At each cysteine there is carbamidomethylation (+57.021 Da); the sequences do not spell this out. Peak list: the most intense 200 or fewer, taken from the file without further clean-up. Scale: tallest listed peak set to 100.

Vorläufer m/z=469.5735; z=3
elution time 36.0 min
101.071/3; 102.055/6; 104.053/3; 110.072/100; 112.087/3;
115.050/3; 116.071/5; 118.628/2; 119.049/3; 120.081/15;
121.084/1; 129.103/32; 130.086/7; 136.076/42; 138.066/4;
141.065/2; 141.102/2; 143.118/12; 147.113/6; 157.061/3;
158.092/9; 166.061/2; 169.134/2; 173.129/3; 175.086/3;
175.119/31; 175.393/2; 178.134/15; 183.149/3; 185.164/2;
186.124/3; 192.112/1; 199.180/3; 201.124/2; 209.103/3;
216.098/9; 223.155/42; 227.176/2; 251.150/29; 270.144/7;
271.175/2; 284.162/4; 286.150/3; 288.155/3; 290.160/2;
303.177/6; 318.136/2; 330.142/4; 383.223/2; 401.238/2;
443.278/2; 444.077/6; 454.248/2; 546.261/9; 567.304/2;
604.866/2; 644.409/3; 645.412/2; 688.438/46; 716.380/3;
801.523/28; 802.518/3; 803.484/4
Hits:
1) TNNVVYGINEQR: 99%
Modified residues: none
Calculated monoisotopic mass: 1405.6950 Da
Intensity explained: 22%
Bond coverage: 5 of 11
Observed mass: 1405.699 Da
Annotated peaks:
101.07	imm(Q)
102.06	imm(E)
112.09	imm(R-NH3)
136.08	imm(Y)
158.09	y1-NH3
175.12	y1
216.10	b2
286.15	y2-NH3
303.18	y2
330.14	b3
546.26	y4

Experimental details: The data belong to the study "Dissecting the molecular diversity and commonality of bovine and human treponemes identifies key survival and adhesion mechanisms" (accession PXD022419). Sample details: material: cell pellet. Digest: trypsin. Acquired on Q Exactive.